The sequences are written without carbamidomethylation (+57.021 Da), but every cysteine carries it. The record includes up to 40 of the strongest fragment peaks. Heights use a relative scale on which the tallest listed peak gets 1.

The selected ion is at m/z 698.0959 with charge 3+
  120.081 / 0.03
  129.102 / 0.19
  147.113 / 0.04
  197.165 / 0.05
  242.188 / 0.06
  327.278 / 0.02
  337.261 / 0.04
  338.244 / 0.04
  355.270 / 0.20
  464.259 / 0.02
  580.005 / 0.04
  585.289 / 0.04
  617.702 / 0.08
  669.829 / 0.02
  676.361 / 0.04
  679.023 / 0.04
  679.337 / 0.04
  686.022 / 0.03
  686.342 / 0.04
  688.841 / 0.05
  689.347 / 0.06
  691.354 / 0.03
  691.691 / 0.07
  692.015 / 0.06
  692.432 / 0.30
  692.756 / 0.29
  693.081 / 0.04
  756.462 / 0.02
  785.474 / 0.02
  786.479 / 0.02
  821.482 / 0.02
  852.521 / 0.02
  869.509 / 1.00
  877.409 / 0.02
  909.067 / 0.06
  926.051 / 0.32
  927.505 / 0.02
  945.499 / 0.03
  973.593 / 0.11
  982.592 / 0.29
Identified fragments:
- 129.102: y1-18
- 147.113: y1
- 242.188: b2
- 327.278: a3
- 337.261: b3-18
- 338.244: b3-17
- 355.270: b3
- 580.005: y16(3+)
- 617.702: y17(3+)
- 756.462: y14(2+)
- 852.521: b8
- 869.509: y16(2+)
- 909.067: b17(2+)
- 926.051: y17(2+)
- 973.593: b18(2+)
- 982.592: y18(2+)
First choice: KLLPEASLLITTRPVALEK - 0.90
Modified residues: none; Precursor error: -0.4 ppm; Explained intensity: 65%; Cleavages seen: 7 of 18

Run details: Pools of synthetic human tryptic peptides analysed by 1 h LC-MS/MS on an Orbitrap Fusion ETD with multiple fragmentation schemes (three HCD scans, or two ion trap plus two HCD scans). The sample: run type: standard. The technique used to fragment the peptides was HCD. No biological sample was used; the peptides were synthesised.